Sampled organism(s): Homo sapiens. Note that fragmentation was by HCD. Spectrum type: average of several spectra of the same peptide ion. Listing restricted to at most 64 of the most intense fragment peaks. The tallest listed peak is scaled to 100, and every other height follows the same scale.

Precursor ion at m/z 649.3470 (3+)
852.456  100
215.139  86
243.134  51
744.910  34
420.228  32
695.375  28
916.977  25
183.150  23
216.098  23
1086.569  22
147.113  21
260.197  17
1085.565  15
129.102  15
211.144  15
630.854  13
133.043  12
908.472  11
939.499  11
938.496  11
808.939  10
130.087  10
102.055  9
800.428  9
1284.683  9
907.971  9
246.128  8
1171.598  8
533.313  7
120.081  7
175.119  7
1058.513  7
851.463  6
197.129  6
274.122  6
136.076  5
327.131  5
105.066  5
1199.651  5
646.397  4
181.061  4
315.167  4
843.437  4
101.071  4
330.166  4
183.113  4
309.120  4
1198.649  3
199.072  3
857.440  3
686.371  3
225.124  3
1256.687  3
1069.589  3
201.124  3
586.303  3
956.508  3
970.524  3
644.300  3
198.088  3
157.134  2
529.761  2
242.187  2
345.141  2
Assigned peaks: y14++ (852.456) | a2 (215.139) | b2 (243.134) | y12++ (744.910) | y3 (420.228) | y11++ (695.375) | y15++ (916.977) | internal SQ (216.098) | y1 (147.113) | y2 (260.197) | y1-H2O (129.102) | y10++ (630.854) | imm C(cam) (133.043) | y15-H2O++ isotope (908.472) | y13++ (808.939) | y1-NH3 (130.087) | imm E (102.055) | y13-NH3++ (800.428) | y15-H2O++ (907.971) | internal IC(cam)-CO (246.128) | b10 (1171.598) | y4 (533.313) | internal IC(cam) (274.122) | internal ESQ-H2O (327.131) | y5 (646.397) | internal SQV (315.167) | imm Q (101.071) | b3 (330.166) | internal SL-H2O (183.113) | y11-H2O++ (686.371) | b2-H2O (225.124) | internal SL (201.124) | b10++ (586.303) | internal SQ-H2O (198.088) | y2-H2O (242.187) | internal ESQ (345.141)
Call: LESQVESLREELIC(cam)LK
How sure: 0.99
Alternative assignments: none found
Bond coverage: 12 of 15
From protein: Keratin, type I cuticular Ha4 (KRT34, O76011)
Location: 176-191